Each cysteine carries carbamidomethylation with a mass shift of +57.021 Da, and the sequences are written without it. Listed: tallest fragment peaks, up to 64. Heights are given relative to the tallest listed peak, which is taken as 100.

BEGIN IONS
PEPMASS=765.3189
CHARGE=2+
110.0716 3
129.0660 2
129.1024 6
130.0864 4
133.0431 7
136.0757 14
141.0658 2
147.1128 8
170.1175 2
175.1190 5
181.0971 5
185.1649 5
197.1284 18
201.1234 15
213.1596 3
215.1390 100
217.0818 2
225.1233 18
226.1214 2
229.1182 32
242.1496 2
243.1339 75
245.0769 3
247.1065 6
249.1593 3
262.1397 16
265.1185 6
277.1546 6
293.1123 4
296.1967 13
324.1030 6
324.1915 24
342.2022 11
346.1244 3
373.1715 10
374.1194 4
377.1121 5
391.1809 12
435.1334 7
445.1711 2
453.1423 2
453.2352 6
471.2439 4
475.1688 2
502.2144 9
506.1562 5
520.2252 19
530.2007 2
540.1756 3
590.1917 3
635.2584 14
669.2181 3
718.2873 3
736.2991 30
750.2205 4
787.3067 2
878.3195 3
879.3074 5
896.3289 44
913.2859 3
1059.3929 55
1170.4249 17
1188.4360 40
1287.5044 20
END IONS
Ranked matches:
1. ELVEYCSEEEDK: 50%
2. ELVEYCTDEEDK: 40%
Observed mass: 1528.623 Da
Assignments under the best match:
  129.1024 y1-H2O
  130.0864 y1-NH3
  133.0431 imm(C(cam))
  136.0757 imm(Y)
  147.1128 y1
  185.1649 int. LV-CO
  201.1234 int. VE-CO
  213.1596 int. LV
  215.1390 a2
  217.0818 int. SE
  225.1233 b2-H2O
  229.1182 int. VE
  243.1339 b2
  245.0769 int. ED
  262.1397 y2
  265.1185 int. EY-CO
  293.1123 int. EY
  324.1030 int. YC
  324.1915 b3-H2O
  342.2022 b3
  346.1244 int. SEE
  373.1715 y3-H2O
  374.1194 int. EED
  377.1121 int. CSE
  391.1809 y3
  435.1334 int. EYC-H2O
  453.1423 int. EYC
  453.2352 b4-H2O
  471.2439 b4
  475.1688 int. SEEE
  502.2144 y4-H2O
  506.1562 int. CSEE
  520.2252 y4
  530.2007 y8++
  540.1756 int. EYCS
  718.2873 y6-H2O
  736.2991 y6
  878.3195 y7-H2O
  879.3074 y7-NH3
  896.3289 y7
  1059.3929 y8
  1170.4249 y9-H2O
  1188.4360 y9
  1287.5044 y10

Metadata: Species listed for the study: Spodoptera frugiperda and Trichoplusia ni. Sample details: strain: Sf21; material: cells; extract: tryptic peptides, high pH reversed-phase prefractionated; method: MaxQuant Andromeda peak list, HCD FTMS. Proteins were cut into peptides with trypsin. Fragments with a clear isotope pattern were recalculated as singly charged ions.